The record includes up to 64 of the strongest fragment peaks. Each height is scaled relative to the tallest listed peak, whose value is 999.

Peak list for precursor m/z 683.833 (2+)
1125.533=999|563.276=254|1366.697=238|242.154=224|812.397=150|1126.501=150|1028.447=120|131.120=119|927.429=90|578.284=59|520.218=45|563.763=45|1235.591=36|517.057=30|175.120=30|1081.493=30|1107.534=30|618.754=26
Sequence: LQPTDSFTQSSR
Chance of being right: 99%
Competing matches: -
Modifications: none
Theoretical neutral mass: 1365.6525 Da
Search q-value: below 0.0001
Source protein: Phenazine biosynthesis-like domain-containing protein 1 (Pbld1, Q9DCG6)
Species: Mus musculus
Order not fixed by the main ion series: L1-Q2, S6-F7, T8-S11
Peak identities:
- 175.120: y_1
- 578.284: y_5
- 812.397: y_7
- 927.429: y_8
- 1028.447: y_9
- 1125.533: y_10
- 563.276: y_10(2+)
- 242.154: b_2
- 1107.534: y_10-H2O
- 1235.591: y_11-H2O

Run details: Sample origin: Mus musculus. The peptides come from proteins digested with trypsin. Acquisition was done on TripleTOF 5600.